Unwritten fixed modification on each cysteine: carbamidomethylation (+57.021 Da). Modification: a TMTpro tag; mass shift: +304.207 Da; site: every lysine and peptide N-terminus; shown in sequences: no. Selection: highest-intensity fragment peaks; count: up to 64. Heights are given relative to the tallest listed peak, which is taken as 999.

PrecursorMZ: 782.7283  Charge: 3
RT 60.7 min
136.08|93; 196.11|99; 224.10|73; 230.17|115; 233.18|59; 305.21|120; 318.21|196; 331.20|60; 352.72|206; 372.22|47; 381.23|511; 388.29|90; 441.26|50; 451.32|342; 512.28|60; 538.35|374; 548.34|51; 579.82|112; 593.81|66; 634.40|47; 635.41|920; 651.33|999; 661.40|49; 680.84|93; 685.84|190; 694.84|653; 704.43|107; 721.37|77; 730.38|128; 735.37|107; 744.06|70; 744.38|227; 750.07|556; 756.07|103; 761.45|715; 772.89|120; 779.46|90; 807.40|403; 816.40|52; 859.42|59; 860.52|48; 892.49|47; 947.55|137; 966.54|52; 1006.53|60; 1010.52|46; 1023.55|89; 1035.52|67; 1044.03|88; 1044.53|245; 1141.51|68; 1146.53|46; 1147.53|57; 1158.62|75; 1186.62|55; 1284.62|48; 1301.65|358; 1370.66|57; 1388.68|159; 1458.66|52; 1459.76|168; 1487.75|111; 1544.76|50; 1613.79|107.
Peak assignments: 136.08 = imm. Y; 305.21 = tag ion; 318.21 = y3++; 331.20 = b3++; 352.72 = y4-H3PO4++; 381.23 = y5-H3PO4++; 451.32 = y1+; 512.28 = b7++; 538.35 = y2+; 593.81 = b8++; 635.41 = y3+; 651.33 = b9++; 661.40 = b3+; 685.84 = b10-H2O++; 694.84 = b10++; 704.43 = y4-H3PO4+; 735.37 = b11-H2O++; 744.38 = b11++; 750.07 = prec-H3PO4+++; 761.45 = y5-H3PO4+; 772.89 = b12++; 807.40 = b13-H3PO4++; 859.42 = y5+; 860.52 = y6-H3PO4+; 892.49 = b5-NH3+; 947.55 = y7-H3PO4+; 966.54 = b6+; 1006.53 = b7-NH3+; 1023.55 = b7+; 1158.62 = a8+; 1186.62 = b8+; 1284.62 = b9-NH3+; 1301.65 = b9+; 1370.66 = b10-H2O+; 1388.68 = b10+; 1459.76 = a11+; 1487.75 = b11+; 1544.76 = b12+; 1613.79 = b13-H3PO4+
Interpretation: RAETFGGYDSVGS(ph)PSK
Confidence in the match: high
Mods: phosphorylation on S13 | Molecular formula: C87[13C]14H159N22[15N]4O35P | Calculated monoisotopic mass: 2345.1550 Da | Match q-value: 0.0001 | Observed mass: 2345.163 Da

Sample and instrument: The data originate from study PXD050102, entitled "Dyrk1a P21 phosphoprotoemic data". Species: Mus musculus. Whole brains snap-frozen, trypsin-digested, fractionated by solid-phase extraction; phosphopeptides enriched by site-specific antibody immunoaffinity (protein A beads); LC-MS/MS on Orbitrap Fusion. Sample conditions: material: whole brain; time: postnatal day 21; extract: phosphopeptide immunoaffinity enrichment. Enzyme: trypsin. Precursors were fragmented using HCD; instrument: Orbitrap Fusion.